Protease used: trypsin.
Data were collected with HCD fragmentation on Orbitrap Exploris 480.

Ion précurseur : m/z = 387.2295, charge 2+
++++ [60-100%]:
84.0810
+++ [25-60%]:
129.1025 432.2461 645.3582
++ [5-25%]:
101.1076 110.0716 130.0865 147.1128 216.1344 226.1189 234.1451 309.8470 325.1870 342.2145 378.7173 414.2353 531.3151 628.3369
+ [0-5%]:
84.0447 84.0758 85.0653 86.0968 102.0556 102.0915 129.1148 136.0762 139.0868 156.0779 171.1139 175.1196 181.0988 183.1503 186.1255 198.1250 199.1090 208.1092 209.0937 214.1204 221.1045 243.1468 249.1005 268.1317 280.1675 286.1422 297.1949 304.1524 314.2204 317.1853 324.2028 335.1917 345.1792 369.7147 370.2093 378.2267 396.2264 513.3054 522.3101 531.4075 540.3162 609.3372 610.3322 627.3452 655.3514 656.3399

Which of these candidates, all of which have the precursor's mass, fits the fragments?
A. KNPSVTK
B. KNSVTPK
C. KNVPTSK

Final answer: C, KNVPTSK.

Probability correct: 0.99
Peaks accounted for: y1 +K (147.1128), y2 +S (234.1451), y3 +T (335.1917), y4 +P (432.2461), y5 +V (531.3151), y6 +N (645.3582), b2 +KN (243.1468), b3 +V (342.2145), b5 +PT (540.3162), b6 +S (627.3452), y1-H2O (129.1025), y1-NH3 (130.0865), y2-H2O (216.1344), y3-H2O (317.1853), y4-H2O (414.2353), y5-H2O (513.3054), y6-NH3 (628.3369), b2-NH3 (226.1189), b3-H2O (324.2028), b3-NH3 (325.1870), b5-H2O (522.3101), b6-H2O (609.3372), a1 (101.1076), a3 (314.2204), precursor-H2O++ (378.2267), precursor-NH3++ (378.7173), PT-CO internal (171.1139), PT-H2O internal (181.0988), NV-CO internal (186.1255), PT internal (199.1090), NV internal (214.1204), PTS-H2O internal (268.1317), PTS internal (286.1422), imm(K-NH3) (84.0810)